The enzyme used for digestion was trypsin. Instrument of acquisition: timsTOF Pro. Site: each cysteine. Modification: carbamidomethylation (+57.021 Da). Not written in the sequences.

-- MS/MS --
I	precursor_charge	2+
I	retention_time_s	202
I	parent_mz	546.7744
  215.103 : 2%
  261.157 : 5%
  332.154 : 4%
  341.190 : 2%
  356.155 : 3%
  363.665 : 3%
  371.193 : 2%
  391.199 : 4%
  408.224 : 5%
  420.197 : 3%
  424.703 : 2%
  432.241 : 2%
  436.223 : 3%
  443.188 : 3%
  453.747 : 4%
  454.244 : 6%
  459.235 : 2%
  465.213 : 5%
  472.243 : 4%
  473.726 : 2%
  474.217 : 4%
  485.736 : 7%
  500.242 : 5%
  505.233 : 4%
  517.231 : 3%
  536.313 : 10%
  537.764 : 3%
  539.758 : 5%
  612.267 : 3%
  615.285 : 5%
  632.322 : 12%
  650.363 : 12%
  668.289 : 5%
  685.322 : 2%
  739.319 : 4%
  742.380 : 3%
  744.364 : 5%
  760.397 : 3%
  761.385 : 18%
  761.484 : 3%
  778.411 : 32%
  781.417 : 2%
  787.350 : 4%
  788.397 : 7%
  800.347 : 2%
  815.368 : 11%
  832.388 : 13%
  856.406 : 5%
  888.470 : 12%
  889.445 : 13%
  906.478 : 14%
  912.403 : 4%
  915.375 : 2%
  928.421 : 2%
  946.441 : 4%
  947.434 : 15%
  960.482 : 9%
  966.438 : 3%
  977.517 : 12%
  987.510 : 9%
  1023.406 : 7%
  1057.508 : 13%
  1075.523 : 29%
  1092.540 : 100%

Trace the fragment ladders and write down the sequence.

With m/z 546.7744 and charge 2+, the precursor has a neutral mass of 1091.534 Da.

We read the y series from the C-terminus, starting from water plus a proton (19.018):
y2 261.157: +242.139 = tentatively E + L/I, or K + N, order unknown
y3 408.224: +147.067 = F
y4 536.313: +128.089 = K
y5 650.363: +114.050 = N
y6 778.411: +128.048 = Q
y7 906.478: +128.067 = Q
y8 977.517: +71.039 = A
Whole peptide (MH+) minus the last y ion: 115.02 = D

b fragments, read from the N-terminus, starting with one proton (1.007):
b(n) 443.188: +442.181 = residues left unassigned
b(n) 685.322: +242.134 = tentatively E + L/I, or K + N, order unknown
b(n) 832.388: +147.066 = F
b(n) 946.441: +114.053 = N
End of the b ladder to MH+ - H2O: 128.09 = K

The matched sequence, DAQQNKFNK, has a theoretical mass of 1091.536 Da.

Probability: 0.99
Ions assigned:
* 261.157 = y2
* 391.199 = y3-NH3
* 408.224 = y3
* 443.188 = b4
* 453.747 = y7²⁺
* 465.213 = b8-NH3²⁺
* 473.726 = b8²⁺
* 536.313 = y4
* 537.764 = p-H2O²⁺
* 650.363 = y5
* 668.289 = b6-NH3
* 685.322 = b6
* 761.385 = y6-NH3
* 778.411 = y6
* 815.368 = b7-NH3
* 832.388 = b7
* 889.445 = y7-NH3
* 906.478 = y7
* 928.421 = b8-H2O
* 946.441 = b8
* 960.482 = y8-NH3
* 977.517 = y8
* 1092.540 = p